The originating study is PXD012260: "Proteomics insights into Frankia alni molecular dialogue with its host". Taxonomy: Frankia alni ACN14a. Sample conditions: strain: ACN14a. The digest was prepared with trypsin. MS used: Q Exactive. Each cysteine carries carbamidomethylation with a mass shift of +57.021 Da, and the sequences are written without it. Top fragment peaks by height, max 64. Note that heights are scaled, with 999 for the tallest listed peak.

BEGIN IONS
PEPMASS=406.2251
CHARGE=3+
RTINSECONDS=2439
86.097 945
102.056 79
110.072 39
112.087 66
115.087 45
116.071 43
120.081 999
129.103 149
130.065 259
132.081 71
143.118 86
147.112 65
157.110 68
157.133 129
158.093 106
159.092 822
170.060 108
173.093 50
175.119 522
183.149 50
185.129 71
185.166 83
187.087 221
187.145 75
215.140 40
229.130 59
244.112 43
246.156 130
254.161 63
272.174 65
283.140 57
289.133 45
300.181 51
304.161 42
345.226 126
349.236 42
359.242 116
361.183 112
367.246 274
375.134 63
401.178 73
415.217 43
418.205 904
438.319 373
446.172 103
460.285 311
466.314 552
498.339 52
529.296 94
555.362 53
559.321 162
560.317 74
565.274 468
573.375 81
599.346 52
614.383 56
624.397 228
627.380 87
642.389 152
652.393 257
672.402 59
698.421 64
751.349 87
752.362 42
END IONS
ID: RPLVWFGGER, 99%
Mods: none
Molecular formula: C57H85N17O13
Theoretical neutral mass: 1215.6513 Da
Error: +1.8 ppm
Share of listed intensity explained: 65%
Backbone bonds with an ion: 8 of 9
Protein: Transcriptional regulator (FRAAL2174, Q0RNR3)
Location: 734-743
Measured neutral mass: 1215.653 Da
Peak assignments:
mz,ion
120.081,immonium F
86.097,immonium L/I
418.205,y4
159.092,immonium W
466.314,b4
175.119,y1
565.274,y5
438.319,a4
367.246,b3
652.393,b5
624.397,a5
361.183,y3
158.093,y1-NH3
751.349,y6
102.056,immonium E
401.178,y4-NH3
157.110,y1-H2O
112.087,immonium R-NH3
254.161,b2
283.140,y5^2
304.161,y2
349.236,b3-H2O
Likely interfering peptide: KVTAELLTLAR (3+, m/z 405.59): y2 246.156, y3 359.242, y4 460.285, b5 529.296, y5 573.375